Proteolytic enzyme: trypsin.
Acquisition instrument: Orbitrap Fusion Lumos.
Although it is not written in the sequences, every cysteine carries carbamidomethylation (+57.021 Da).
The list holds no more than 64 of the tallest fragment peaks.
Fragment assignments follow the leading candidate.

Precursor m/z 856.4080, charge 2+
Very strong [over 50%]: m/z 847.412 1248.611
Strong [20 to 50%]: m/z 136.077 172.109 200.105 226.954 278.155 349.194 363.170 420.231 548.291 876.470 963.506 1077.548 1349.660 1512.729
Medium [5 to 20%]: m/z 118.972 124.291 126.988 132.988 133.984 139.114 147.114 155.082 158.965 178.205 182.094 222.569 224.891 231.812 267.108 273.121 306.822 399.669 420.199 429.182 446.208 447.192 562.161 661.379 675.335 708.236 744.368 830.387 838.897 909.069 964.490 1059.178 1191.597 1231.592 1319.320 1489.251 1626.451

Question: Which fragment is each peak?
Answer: {"147.114": "y1", "278.155": "y2", "349.194": "y3", "420.231": "y4", "548.291": "y5", "661.379": "y6", "876.470": "y8", "963.506": "y9", "1077.548": "y10", "1191.597": "y11", "1248.611": "y12", "1349.660": "y13", "675.335": "y13++", "1512.729": "y14", "200.105": "b2", "363.170": "b3", "1231.592": "y12-NH3", "182.094": "b2-H2O", "446.208": "b4-H2O", "447.192": "b4-NH3", "172.109": "a2", "847.412": "parent-H2O++", "273.121": "int. TGN", "136.077": "immonium Y"}

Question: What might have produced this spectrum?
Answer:
1. QAYTGNNSSQIQAAMK | 99%

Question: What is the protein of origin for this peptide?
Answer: Mitochondrial import receptor subunit TOM70 (TOMM70, O94826), residues 448 to 463.

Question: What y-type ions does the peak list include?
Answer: y1, y2, y3, y4, y5, y6, y8, y9, y10, y11, y12, y13 and y14.